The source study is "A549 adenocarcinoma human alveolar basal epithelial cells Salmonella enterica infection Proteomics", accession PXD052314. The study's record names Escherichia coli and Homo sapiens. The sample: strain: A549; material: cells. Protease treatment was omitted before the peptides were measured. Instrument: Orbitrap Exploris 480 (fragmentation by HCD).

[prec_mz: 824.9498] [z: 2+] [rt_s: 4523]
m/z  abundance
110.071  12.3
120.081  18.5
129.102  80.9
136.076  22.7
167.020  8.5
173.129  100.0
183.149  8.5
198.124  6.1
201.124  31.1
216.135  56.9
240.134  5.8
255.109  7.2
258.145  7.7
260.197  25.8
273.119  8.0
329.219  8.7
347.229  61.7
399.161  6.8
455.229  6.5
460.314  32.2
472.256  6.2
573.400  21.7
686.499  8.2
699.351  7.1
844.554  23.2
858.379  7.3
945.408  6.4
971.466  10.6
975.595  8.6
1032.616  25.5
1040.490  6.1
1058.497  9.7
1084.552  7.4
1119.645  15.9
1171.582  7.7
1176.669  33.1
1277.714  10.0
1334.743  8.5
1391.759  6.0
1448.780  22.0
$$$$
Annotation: 173.129: a2; 198.124: SK-H2O internal; 201.124: b2; 216.135: SK internal; 240.134: b3-H2O; 258.145: b3; 260.197: y2; 273.119: GGGT internal; 329.219: y3-H2O; 347.229: y3; 455.229: b6-H2O; 460.314: y4; 573.400: y5; 844.554: y8; 945.408: b12-H2O; 975.595: y9; 1032.616: y10; 1058.497: b13-H2O; 1119.645: y11; 1171.582: b14-H2O; 1176.669: y12; 1277.714: y13; 1334.743: y14; 1391.759: y15; 1448.780: y16
Proposed peptides:
* SLGGGTGSGMGTLLISKI (low)
* SLGGGTGSGMGTLLLSKI (low)